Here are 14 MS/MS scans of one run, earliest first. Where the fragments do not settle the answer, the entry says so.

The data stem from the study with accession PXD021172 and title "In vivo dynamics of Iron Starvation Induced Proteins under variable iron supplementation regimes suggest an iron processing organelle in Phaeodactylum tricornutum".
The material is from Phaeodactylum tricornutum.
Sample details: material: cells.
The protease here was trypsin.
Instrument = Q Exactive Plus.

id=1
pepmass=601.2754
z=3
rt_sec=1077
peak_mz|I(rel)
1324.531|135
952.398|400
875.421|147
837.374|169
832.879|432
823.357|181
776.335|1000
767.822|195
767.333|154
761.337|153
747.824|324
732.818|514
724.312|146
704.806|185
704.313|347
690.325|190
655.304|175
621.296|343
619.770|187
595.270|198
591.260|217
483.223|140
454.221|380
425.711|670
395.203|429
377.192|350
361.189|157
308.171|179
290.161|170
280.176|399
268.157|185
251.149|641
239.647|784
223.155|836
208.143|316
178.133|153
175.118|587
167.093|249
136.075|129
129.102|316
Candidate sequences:
  [+57.0215]-HLSPESEDEQDFRR, tentative
  HLSPE[+57.0215]SEDEQDFRR, speculative
  H[+57.0215]LSPESEDEQDFRR, speculative
Positional isomers that this scan does not fully resolve.
Ion assignments for the leading candidate: {"175.118": "y1", "239.647": "y3^2", "361.189": "y5^2", "425.711": "y6^2", "483.223": "y7^2", "591.260": "y9^2", "704.313": "y11^2", "747.824": "y12^2", "308.171": "b2", "395.203": "b3", "621.296": "b5", "837.374": "b7", "952.398": "b8", "1324.531": "b11", "290.161": "b2-H2O", "377.192": "b3-H2O", "690.325": "b6-H2O", "167.093": "a1", "280.176": "a2", "595.270": "parent-H2O^3"}

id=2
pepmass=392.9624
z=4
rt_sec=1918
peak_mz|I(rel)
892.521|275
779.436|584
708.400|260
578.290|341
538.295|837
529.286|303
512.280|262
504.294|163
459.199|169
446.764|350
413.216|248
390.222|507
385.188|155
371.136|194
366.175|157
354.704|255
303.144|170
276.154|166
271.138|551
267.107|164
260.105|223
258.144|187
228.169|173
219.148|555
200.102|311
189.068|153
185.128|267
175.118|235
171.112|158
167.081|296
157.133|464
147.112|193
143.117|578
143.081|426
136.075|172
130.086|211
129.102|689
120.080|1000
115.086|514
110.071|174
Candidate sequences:
  AAQMGILALM[+57.0215]VHEK, speculative
Ion assignments: {"147.112": "y1", "276.154": "y2", "413.216": "y3", "512.280": "y4", "143.081": "b2", "271.138": "b3", "459.199": "b5", "129.102": "y1-H2O", "130.086": "y1-NH3", "258.144": "y2-H2O", "115.086": "a2", "366.175": "int(VHE)", "110.071": "immonium H"}

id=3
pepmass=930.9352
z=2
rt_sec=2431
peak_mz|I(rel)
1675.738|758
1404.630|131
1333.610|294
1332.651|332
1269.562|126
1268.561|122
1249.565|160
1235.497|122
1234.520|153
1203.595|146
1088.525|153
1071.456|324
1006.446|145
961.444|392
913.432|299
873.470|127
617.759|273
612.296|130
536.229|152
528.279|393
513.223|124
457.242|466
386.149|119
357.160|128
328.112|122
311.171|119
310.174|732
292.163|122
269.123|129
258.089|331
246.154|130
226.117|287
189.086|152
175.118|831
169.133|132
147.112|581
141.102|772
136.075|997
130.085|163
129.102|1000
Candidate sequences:
  KPDD[+57.0215]VSQDEYVAFYK, speculative
  KPD[+57.0215]DVSQDEYVAFYK, speculative
  K[+57.0215]PDDVSQDEYVAFYK, speculative
  [+57.0215]-KPDDVSQDEYVAFYK, speculative
Positional isomers that this scan does not fully resolve.
Ion assignments for the leading candidate: {"147.112": "y1", "310.174": "y2", "457.242": "y3", "528.279": "y4", "1249.565": "y10", "513.223": "b4", "612.296": "b5", "1071.456": "b9", "536.229": "b9^2", "1234.520": "b10", "617.759": "b10^2", "1404.630": "b12", "129.102": "y1-H2O", "130.085": "y1-NH3", "292.163": "y2-H2O", "136.075": "immonium Y"}

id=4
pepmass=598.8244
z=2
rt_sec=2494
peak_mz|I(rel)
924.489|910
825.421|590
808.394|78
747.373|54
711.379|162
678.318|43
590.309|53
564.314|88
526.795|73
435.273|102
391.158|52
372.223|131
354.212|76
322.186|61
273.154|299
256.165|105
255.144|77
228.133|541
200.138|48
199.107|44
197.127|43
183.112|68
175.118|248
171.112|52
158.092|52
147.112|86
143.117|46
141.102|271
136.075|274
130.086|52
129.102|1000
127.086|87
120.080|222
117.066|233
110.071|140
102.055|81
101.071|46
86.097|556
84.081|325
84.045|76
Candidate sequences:
  [+57.0215]-SKVNFEIFR, good
Ion assignments: {"175.118": "y1", "322.186": "y2", "435.273": "y3", "564.314": "y4", "711.379": "y5", "825.421": "y6", "924.489": "y7", "526.795": "y8^2", "273.154": "b2", "372.223": "b3", "158.092": "y1-NH3", "808.394": "y6-NH3", "255.144": "b2-H2O", "354.212": "b3-H2O", "117.066": "a1", "590.309": "parent-NH3^2", "391.158": "int(NFE)", "84.045": "immonium E-H2O", "84.081": "immonium K-NH3", "86.097": "immonium L/I", "102.055": "immonium E", "120.080": "immonium F"}

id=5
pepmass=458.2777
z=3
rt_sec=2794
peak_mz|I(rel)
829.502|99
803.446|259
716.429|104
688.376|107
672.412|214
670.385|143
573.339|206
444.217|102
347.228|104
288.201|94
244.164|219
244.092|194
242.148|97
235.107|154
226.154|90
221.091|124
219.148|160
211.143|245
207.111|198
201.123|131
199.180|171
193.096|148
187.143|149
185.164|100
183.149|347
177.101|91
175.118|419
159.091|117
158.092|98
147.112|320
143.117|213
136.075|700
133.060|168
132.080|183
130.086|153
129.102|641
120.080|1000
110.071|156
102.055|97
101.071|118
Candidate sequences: unidentified

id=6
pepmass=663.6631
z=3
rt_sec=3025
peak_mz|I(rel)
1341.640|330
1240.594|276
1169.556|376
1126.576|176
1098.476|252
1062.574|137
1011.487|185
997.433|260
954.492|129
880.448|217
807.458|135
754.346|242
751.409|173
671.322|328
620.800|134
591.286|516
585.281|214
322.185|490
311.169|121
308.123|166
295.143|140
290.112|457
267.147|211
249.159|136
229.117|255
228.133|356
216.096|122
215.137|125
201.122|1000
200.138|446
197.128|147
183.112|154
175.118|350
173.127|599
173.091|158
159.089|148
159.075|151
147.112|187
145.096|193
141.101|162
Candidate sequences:
  GSYLNITAGTMEE[+57.0215]VYKR, tentative
  GSYLNITAGTMEEVYK[+57.0215]R, speculative
Positional isomers that this scan does not fully resolve.
Ion assignments for the leading candidate: {"175.118": "y1", "751.409": "y5", "880.448": "y6", "1011.487": "y7", "1169.556": "y9", "585.281": "y9^2", "1240.594": "y10", "620.800": "y10^2", "1341.640": "y11", "671.322": "y11^2", "308.123": "b3", "290.112": "b3-H2O"}

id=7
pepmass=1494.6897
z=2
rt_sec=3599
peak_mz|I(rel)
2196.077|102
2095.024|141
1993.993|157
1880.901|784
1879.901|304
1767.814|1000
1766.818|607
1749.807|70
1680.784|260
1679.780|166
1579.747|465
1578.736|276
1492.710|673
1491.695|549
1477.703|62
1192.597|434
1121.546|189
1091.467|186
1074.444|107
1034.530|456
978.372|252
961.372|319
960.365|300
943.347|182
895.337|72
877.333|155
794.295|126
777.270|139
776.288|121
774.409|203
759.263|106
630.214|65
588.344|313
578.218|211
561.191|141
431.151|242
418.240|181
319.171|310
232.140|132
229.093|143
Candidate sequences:
  [+57.0215]-GNSDFSETTIISTSPSDASPYGEGIVSGR, fair
Ion assignments: {"232.140": "y2", "319.171": "y3", "418.240": "y4", "588.344": "y6", "774.409": "y8", "1034.530": "y10", "1121.546": "y11", "1192.597": "y12", "1491.695": "y15", "1578.736": "y16", "1679.780": "y17", "1766.818": "y18", "1879.901": "y19", "229.093": "b2", "431.151": "b4", "578.218": "b5", "794.295": "b7", "895.337": "b8", "1749.807": "y18-NH3", "561.191": "b5-NH3", "776.288": "b7-H2O", "777.270": "b7-NH3", "877.333": "b8-H2O", "978.372": "b9-H2O", "1091.467": "b10-H2O", "1492.710": "y15 isotope", "1579.747": "y16 isotope", "1680.784": "y17 isotope", "1767.814": "y18 isotope"}

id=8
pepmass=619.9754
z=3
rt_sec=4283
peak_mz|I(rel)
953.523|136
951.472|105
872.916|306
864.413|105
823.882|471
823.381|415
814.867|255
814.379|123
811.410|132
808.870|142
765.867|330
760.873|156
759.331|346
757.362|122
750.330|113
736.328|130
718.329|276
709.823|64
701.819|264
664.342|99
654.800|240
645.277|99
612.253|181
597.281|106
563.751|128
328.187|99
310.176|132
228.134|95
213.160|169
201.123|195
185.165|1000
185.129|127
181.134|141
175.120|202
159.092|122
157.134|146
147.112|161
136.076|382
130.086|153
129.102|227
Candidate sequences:
  LVDLNVIEQC[+57.0215]VNLYK and a calcium ion in place of two protons (+37.947 Da), position not fixed by the fragments, tentative
Ion assignments: {"147.112": "y1", "310.176": "y2", "765.867": "y12^2", "823.381": "y13^2", "872.916": "y14^2", "213.160": "b2", "328.187": "b3", "129.102": "y1-H2O", "130.086": "y1-NH3", "814.379": "y13-H2O^2", "814.867": "y13-NH3^2", "185.165": "a2", "228.134": "int(LN)", "136.076": "immonium Y", "823.882": "y13^2 isotope"}

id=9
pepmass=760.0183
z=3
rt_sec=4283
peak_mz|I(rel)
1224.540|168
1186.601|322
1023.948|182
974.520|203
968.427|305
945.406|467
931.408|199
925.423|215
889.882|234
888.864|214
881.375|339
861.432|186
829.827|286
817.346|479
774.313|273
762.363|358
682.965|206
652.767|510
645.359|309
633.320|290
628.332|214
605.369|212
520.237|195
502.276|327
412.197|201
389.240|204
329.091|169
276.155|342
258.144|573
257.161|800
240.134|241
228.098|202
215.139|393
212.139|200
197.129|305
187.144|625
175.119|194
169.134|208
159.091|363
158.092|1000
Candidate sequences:
  LTQGC[+57.0215]FSFLPDLTDQQIEK + a calcium ion in place of two protons (+37.947 Da) (site open), tentative
Ion assignments: {"276.155": "y2", "389.240": "y3", "645.359": "y5", "861.432": "y7", "974.520": "y8", "1224.540": "y10", "968.427": "y16^2", "215.139": "b2", "258.144": "y2-H2O", "628.332": "y5-NH3", "931.408": "y15-NH3^2", "1023.948": "y17-NH3^2", "197.129": "b2-H2O", "187.144": "a2"}

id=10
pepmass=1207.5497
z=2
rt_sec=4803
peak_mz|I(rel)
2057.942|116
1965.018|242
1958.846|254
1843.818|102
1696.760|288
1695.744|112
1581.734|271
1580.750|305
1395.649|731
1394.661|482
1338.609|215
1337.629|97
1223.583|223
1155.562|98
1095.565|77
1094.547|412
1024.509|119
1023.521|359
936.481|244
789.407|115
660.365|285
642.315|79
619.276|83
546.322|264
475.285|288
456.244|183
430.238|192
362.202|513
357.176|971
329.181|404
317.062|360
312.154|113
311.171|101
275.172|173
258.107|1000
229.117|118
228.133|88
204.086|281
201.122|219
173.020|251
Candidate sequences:
  GAEVVDFDWGN[+0.9840]EASFENALSGAK, fair
  GAEVVDFDWGNEASFENALSGAK as its M+1 isotope, speculative
A deamidated peptide is hard to tell from a heavier isotope of the unmodified one.
Ion assignments for the leading candidate: {"275.172": "y3", "362.202": "y4", "475.285": "y5", "546.322": "y6", "660.365": "y7", "789.407": "y8", "936.481": "y9", "1023.521": "y10", "1094.547": "y11", "1223.583": "y12", "1338.609": "y13", "1395.649": "y14", "1581.734": "y15", "1696.760": "y16", "1843.818": "y17", "1958.846": "y18", "2057.942": "y19", "258.107": "b3", "357.176": "b4", "456.244": "b5", "201.122": "y2-NH3", "329.181": "a4", "229.117": "int(EV)"}

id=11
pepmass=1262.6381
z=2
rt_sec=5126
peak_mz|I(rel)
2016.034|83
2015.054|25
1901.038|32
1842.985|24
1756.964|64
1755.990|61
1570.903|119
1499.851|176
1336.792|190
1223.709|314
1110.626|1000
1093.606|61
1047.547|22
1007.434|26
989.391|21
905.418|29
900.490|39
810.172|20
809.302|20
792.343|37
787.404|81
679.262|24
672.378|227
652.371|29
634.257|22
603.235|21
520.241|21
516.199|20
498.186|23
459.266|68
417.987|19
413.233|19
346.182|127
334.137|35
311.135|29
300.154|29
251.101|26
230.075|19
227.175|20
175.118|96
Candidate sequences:
  STYSAN[+0.9840]GSGQAYIIPLLDNVIGNR, good
  STYSANGSGQ[+0.9840]AYIIPLLDNVIGNR, speculative
Positional isomers that this scan does not fully resolve.
Ion assignments for the leading candidate: {"175.118": "y1", "346.182": "y3", "459.266": "y4", "672.378": "y6", "787.404": "y7", "900.490": "y8", "1110.626": "y10", "1223.709": "y11", "1336.792": "y12", "1499.851": "y13", "1570.903": "y14", "1755.990": "y16", "1842.985": "y17", "2015.054": "y19", "1093.606": "y10-NH3", "334.137": "b3-H2O", "809.302": "b9-NH3", "227.175": "int(II)", "230.075": "int(DN)", "251.101": "int(YS)"}

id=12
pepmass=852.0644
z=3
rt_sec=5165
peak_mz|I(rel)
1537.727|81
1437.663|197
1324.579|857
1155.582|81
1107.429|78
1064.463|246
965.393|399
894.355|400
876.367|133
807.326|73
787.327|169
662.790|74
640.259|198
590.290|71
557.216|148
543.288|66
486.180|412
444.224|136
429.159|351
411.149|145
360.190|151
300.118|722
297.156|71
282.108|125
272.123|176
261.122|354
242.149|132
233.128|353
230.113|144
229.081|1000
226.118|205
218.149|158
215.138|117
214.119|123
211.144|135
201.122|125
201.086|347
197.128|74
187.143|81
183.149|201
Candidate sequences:
  [+27.9949]-AEAEGATFAAAVLPYVASC[+57.0215]NAEDAK, good
Ion assignments: {"218.149": "y2", "807.326": "y7", "894.355": "y8", "965.393": "y9", "1064.463": "y10", "1324.579": "y12", "662.790": "y12^2", "1437.663": "y13", "229.081": "b2", "300.118": "b3", "429.159": "b4", "486.180": "b5", "557.216": "b6", "876.367": "b9", "201.122": "y2-NH3", "282.108": "b3-H2O", "411.149": "b4-H2O", "640.259": "b7-H2O", "787.327": "b8-H2O", "201.086": "a2", "272.123": "a3", "183.149": "int(LP-CO)", "211.144": "int(LP)", "214.119": "int(AAA)", "230.113": "int(GAT)", "233.128": "int(PY-CO)", "242.149": "int(AAV)", "261.122": "int(PY)", "360.190": "int(PYV)"}

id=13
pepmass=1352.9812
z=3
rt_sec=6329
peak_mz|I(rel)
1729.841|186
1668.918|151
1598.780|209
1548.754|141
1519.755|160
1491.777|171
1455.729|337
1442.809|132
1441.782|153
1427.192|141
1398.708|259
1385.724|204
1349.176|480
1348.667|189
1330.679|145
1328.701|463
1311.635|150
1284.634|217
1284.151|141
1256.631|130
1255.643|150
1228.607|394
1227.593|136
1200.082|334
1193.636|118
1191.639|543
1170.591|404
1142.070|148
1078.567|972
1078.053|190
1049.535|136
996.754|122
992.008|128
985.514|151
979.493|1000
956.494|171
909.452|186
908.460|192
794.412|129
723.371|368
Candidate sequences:
  AEVDGQDFTNANVELD[+57.0215]ANNAGADLNIHLVANAGSAFSVR, speculative
  AEVDGQDFTNANVE[+57.0215]LDANNAGADLNIHLVANAGSAFSVR, speculative
  AEVDGQDFTNANVELDANNAGAD[+57.0215]LNIHLVANAGSAFSVR, speculative
Positional isomers that this scan does not fully resolve.
Ion assignments for the leading candidate: {"723.371": "y7", "794.412": "y8", "908.460": "y9", "979.493": "y10", "1078.567": "y11", "1191.639": "y12", "1328.701": "y13", "1441.782": "y14", "1668.918": "y16", "956.494": "y19^2", "992.008": "y20^2", "1227.593": "y24^2", "1284.151": "y25^2", "1348.667": "y26^2", "1349.176": "y26^2 isotope"}

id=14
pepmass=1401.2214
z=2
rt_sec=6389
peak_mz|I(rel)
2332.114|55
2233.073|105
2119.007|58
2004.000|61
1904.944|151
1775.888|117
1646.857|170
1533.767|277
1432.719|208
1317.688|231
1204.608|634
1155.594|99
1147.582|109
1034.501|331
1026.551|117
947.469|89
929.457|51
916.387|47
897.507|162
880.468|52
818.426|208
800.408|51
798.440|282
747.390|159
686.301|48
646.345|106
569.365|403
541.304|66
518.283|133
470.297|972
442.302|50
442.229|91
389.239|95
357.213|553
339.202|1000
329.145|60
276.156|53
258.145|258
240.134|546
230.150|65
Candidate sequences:
  [+57.0215]-VTVLVNDVEELTDIGLSEATQELEK, fair
Ion assignments: {"276.156": "y2", "389.239": "y3", "518.283": "y4", "646.345": "y5", "747.390": "y6", "818.426": "y7", "947.469": "y8", "1034.501": "y9", "1147.582": "y10", "1204.608": "y11", "1317.688": "y12", "1432.719": "y13", "1533.767": "y14", "1646.857": "y15", "1775.888": "y16", "1904.944": "y17", "2004.000": "y18", "2233.073": "y20", "258.145": "b2", "357.213": "b3", "470.297": "b4", "569.365": "b5", "798.440": "b7", "897.507": "b8", "1026.551": "b9", "1155.594": "b10", "800.408": "y7-H2O", "929.457": "y8-H2O", "240.134": "b2-H2O", "339.202": "b3-H2O", "230.150": "a2", "442.302": "a4", "329.145": "int(VND)", "442.229": "int(LVND)"}